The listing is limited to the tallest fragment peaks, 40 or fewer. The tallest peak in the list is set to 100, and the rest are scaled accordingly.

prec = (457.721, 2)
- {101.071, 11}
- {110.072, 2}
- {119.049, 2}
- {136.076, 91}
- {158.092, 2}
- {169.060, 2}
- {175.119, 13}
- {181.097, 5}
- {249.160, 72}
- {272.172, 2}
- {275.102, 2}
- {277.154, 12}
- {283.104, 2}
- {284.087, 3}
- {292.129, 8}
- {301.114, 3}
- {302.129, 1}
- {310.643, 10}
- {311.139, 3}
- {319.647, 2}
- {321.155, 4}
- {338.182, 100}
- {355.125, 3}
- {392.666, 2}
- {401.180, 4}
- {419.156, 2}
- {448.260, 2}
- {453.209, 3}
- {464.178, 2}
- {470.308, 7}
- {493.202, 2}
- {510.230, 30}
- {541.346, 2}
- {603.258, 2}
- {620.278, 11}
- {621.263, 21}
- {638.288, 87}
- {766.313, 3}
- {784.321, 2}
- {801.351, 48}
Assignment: IYQGDYR (prob. 99%)
Mods: none
Molecular formula: C41H59N11O13
Share of listed intensity explained: 93%
Backbone bonds with an ion: 6 of 6
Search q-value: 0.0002
Protein: MORN repeat protein, putative (BN1205_006190, B6KGM6)
Position in protein: 209-215
Species: Toxoplasma gondii
Residues the ladder does not order: none
Assignments: y2 338.18 | Imm-Y 136.08 | y5 638.29 | a2 249.16 | y6 801.35 | y4 510.23 | y5-NH3 621.26 | y1 175.12 | b2 277.15 | Imm-Q 101.07 | y5-H2O 620.28 | y5-H2O 2+ 310.64 | int YQ 292.13 | y2-NH3 321.16 | y6 2+ 401.18 | int QGD 301.11 | y3 453.21 | y5-NH3 2+ 311.14 | y6-NH3 2+ 392.67 | y1-NH3 158.09 | y6-NH3 784.32 | y5 2+ 319.65 | int YQGD 464.18 | y4-NH3 493.20

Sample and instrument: The sample was sourced from Toxoplasma gondii RH. The sample: strain: RH Δku80 TATi; material: tachyzoites; treatment: biotin; dose: 150 µM; time: 24 h; medium: ED1 medium in human foreskin fibroblasts; extract: streptavidin pulldown. Protein cleavage by trypsin. Measured on Q Exactive.